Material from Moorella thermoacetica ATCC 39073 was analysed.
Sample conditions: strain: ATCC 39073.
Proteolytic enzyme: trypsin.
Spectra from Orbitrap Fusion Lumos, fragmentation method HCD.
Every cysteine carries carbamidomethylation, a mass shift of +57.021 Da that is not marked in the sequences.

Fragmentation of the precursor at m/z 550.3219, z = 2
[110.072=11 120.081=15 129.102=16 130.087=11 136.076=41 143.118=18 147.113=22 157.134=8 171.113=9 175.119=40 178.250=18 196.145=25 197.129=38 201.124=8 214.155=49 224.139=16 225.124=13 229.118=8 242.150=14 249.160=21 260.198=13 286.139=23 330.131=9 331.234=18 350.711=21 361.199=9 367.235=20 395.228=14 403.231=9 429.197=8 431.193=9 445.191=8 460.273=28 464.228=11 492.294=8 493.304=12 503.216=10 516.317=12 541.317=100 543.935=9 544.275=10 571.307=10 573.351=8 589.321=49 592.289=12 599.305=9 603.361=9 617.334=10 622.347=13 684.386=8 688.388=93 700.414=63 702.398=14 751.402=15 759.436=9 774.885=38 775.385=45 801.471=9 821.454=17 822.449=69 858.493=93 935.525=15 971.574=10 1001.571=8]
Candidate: QLGLVEEALK - 0.99
PTMs: none
Theoretical neutral mass: 1098.6285 Da
Explained intensity: 48%
Peaks accounted for:
129.102	y_1-H2O
130.087	y_1-NH3
143.118	internal LG-CO
147.113	y_1
171.113	internal LG
201.124	internal VE-CO
214.155	a_2
224.139	b_2-H2O
225.124	b_2-NH3
229.118	internal VE
242.150	b_2
260.198	y_2
330.131	internal EEA
331.234	y_3
395.228	b_4-NH3
429.197	internal VEEA
460.273	y_4
541.317	p-H2O^2+
571.307	y_5-H2O
589.321	y_5
688.388	y_6
751.402	b_7-H2O
801.471	y_7
858.493	y_8
935.525	b_9-H2O
971.574	y_9